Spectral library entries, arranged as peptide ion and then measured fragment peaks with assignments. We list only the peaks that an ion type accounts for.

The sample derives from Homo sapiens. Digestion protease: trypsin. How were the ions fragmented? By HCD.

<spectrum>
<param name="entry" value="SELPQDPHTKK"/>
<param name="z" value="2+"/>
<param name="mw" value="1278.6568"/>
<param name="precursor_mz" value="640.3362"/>
<mzs>110.072 129.103 130.087 147.113 189.088 217.082 226.119 230.150 235.121 275.207 330.166 341.146 376.256 454.228 464.267 475.759 592.358 610.370 676.306 725.400 853.456 932.497 950.506 1063.595</mzs>
<intensities>2 13 2 4 26 100 10 3 4 3 5 29 4 3 3 4 3 43 3 5 4 4 73 5</intensities>
<ann>"imm H" "y1-H2O" "y1-NH3" "y1" "a2" "b2" "int PQ" "int TK" "int PH" "y2" "b3" "int PQD" "y3" "int LPQD" "int PHTK" "y8++" "y5-H2O" "y5" "int PQDPHT" "y6" "y7" "y8-H2O" "y8" "y9"</ann>
</spectrum>
P(correct): 0.99

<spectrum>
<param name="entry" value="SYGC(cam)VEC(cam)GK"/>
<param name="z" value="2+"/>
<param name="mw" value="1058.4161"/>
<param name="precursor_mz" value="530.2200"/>
<mzs>129.103 130.087 133.043 136.076 147.113 186.124 190.065 201.124 204.135 218.060 221.092 223.108 229.119 251.103 308.124 317.128 346.156 364.165 381.124 446.171 475.198 493.209 592.277 752.310 809.329</mzs>
<intensities>9 3 3 20 6 2 1 4 5 6 1 100 2 11 3 3 2 17 1 2 5 11 11 6 48</intensities>
<ann>"y1-H2O" "y1-NH3" "imm C(cam)" "imm Y" "y1" "y2-H2O" "int GC(cam)-CO" "int VE-CO" "y2" "int GC(cam)" "int YG" "a2" "int VE" "b2" "b3" "int GC(cam)V" "y3-H2O" "y3" "int YGC(cam)" "int GC(cam)VE" "y4-H2O" "y4" "y5" "y6" "y7"</ann>
</spectrum>
P(correct): 0.90

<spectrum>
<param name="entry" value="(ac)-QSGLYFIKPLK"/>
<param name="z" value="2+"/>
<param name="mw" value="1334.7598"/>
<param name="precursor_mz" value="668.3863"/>
<mzs>101.071 120.081 129.102 130.086 136.076 143.081 147.113 183.150 211.144 230.114 240.098 242.187 258.108 260.198 297.120 298.104 311.138 315.129 357.249 400.218 411.188 428.214 485.345 591.276 598.428 659.870 745.495 908.560 1021.639 1078.663</mzs>
<intensities>12 19 36 12 33 26 29 9 13 13 21 12 17 13 12 7 16 37 100 18 22 25 37 11 19 16 38 61 10 33</intensities>
<ann>"imm Q" "imm F" "y1-H2O" "y1-NH3" "imm Y" "a1" "y1" "int PL-CO" "int PL" "a2" "b2-H2O" "y2-H2O" "b2" "y2" "b3-H2O" "b3-NH3" "int YF" "b3" "y3" "a4" "b4-NH3" "b4" "y4" "b5" "y5" "precursor-NH3++" "y6" "y7" "y8" "y9"</ann>
</spectrum>
P(correct): 0.99